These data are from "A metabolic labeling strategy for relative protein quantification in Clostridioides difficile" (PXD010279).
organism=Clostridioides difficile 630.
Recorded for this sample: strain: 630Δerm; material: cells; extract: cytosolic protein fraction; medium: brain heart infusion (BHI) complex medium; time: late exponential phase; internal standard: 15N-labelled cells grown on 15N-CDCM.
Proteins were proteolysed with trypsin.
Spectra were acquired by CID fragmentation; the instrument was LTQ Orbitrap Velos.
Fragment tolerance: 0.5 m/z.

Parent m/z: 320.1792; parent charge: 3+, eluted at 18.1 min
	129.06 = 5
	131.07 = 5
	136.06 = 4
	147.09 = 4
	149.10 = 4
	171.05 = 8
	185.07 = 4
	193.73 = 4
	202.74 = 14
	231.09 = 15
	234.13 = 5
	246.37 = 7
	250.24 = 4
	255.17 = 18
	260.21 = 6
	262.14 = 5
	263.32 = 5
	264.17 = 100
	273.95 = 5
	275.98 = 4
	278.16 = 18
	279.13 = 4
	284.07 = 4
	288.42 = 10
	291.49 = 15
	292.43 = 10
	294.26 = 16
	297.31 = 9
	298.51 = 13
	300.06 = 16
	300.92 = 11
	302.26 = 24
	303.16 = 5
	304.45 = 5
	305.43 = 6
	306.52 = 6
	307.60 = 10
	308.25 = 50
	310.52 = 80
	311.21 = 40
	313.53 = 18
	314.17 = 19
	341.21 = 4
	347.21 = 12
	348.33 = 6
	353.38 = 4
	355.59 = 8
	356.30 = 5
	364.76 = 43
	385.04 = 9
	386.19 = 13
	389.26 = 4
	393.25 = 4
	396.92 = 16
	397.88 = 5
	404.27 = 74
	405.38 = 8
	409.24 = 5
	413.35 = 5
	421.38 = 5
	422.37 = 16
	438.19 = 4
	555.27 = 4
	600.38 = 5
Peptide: DDKPVGSIK - 0.99
PTMs: none; Chemical formula: C41H71N11O15; Monoisotopic mass: 957.5131 Da; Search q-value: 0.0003; Species: Clostridioides difficile; Observed mass: 957.516 Da
Identified fragments:
m/z 147.09: y1
m/z 202.74: y4^2
m/z 231.09: b2
m/z 260.21: y2
m/z 278.16: b5^2
m/z 347.21: y3
m/z 364.76: y7^2
m/z 404.27: y4
m/z 405.38: y4 iso1
m/z 422.37: y8^2
m/z 555.27: b5
m/z 600.38: y6